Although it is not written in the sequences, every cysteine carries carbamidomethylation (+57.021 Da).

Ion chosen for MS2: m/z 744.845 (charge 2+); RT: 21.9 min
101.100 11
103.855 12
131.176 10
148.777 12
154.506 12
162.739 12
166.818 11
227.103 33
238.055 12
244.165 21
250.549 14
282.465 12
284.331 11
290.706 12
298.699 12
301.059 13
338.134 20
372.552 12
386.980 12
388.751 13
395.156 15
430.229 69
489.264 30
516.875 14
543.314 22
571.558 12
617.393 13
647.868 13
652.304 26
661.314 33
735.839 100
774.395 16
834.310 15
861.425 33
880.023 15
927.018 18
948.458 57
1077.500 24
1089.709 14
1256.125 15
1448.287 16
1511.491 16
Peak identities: y2 +PK (244.165); y5 +STG (489.264); y7 +GD (661.314); y8 +L (774.395); y9 +S (861.425); y10 +S (948.458); y11 +E (1077.500); y13++ +PE (652.304); b4-NH3 (395.156); p-H2O++ (735.839); PE internal (227.103)
Proposed peptide: QGPEESSLGDSTGPK
Probability correct: 99%
Elemental formula: C60H97N17O27; Theoretical neutral mass: 1487.6740 Da; Matched intensity: 45%; Backbone bonds with an ion: 8 of 14; Measured neutral mass: 1487.675 Da; Order taken from the database: Q1-G2, P3-E4, G9-D10, S11-G13, P14-K15

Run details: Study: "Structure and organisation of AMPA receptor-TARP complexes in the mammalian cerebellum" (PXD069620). Sample source (organism): Sus scrofa domesticus. The sample: material: cerebellar synaptosome AMPA receptor complexes; treatment: GluA4 nanobody (Nb74) pull-down. The enzyme used for digestion was trypsin. Fragmentation by HCD; spectra measured on Q Exactive Plus.